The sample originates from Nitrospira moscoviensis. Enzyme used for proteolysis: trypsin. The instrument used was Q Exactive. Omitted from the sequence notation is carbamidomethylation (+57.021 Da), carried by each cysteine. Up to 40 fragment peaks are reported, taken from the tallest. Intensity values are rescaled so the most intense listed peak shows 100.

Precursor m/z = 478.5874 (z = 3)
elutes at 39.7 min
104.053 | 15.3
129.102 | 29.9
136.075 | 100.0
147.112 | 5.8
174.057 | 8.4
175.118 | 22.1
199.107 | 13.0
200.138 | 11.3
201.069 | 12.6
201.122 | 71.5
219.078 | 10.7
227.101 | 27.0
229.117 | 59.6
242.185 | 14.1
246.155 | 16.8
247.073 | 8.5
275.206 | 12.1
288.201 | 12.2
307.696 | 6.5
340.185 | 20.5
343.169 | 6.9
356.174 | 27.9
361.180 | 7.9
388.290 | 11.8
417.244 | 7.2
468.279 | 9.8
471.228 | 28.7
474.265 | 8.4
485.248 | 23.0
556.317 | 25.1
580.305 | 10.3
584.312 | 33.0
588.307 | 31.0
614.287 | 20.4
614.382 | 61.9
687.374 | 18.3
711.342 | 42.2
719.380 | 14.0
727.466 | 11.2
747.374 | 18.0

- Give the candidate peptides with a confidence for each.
  * RGEQLYVNIDRA - firm

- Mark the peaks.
  imm Y 136.075
y2 246.155
b3 343.169
y3 361.180
b4 471.228
y4 474.265
a5 556.317
b5 584.312
y5 588.307
y6 687.374
a6 719.380
b6 747.374

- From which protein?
  Putative quinol-cytochrome c reductase, iron sulfur subunit (NITMOv2_1279, A0A0K2GAT1), residues 137 to 148.